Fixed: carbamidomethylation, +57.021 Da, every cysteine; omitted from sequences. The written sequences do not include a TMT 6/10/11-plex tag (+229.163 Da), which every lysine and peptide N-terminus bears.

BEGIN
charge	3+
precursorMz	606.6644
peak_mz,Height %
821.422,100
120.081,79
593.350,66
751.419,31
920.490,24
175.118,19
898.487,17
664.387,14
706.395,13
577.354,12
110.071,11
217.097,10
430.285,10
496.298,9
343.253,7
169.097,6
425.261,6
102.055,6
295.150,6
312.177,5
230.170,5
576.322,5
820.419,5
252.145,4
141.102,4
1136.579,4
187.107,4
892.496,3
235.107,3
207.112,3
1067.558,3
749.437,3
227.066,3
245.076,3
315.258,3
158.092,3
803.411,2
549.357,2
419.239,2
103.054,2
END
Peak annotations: 175.118 y_1 +R; 312.177 y_2 +H; 425.261 y_3 +L; 496.298 y_4 +A; 593.350 y_5 +P; 664.387 y_6 +A; 751.419 y_7 +S; 898.487 y_8 +F; 343.253 b_1 +L; 430.285 b_2 +S; 577.354 b_3 +F; 706.395 b_4 +E; 821.422 b_5 +D; 920.490 b_6 +V; 1067.558 b_7 +F; 158.092 y_1-NH3; 295.150 y_2-NH3; 576.322 y_5-NH3; 803.411 b_5-H2O; 1136.579 b_8-H2O; 315.258 a_1; 549.357 a_3; 892.496 a_6; 141.102 internal AP-CO; 169.097 internal AP; 207.112 internal SF-CO; 217.097 internal SF-H2O; 227.066 internal ED-H2O; 235.107 internal SF; 245.076 internal ED; 419.239 internal PALH; 102.055 E immonium; 110.071 H immonium; 120.081 F immonium; 230.170 intact tag
Putative IDs:
#1 LSFEDVFSAPALHR (confidence 99%)
Modifications: only the fixed ones
Chemical formula: C81[13C]4H129N20[15N]O23
Calculated monoisotopic mass: 1816.9675 Da
Mass error: +2.1 ppm
Matched intensity: 97%
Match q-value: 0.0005
Taxon: Nematostella vectensis
Observed mass: 1816.971 Da
Order not shown by the fragments: none

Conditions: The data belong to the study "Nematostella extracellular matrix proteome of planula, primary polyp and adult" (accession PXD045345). The sample was sourced from Nematostella vectensis. Recorded for this sample: material: decellularized mesoglea (extracellular matrix). The proteins were cleaved with trypsin. What were the spectra measured on? Q Exactive.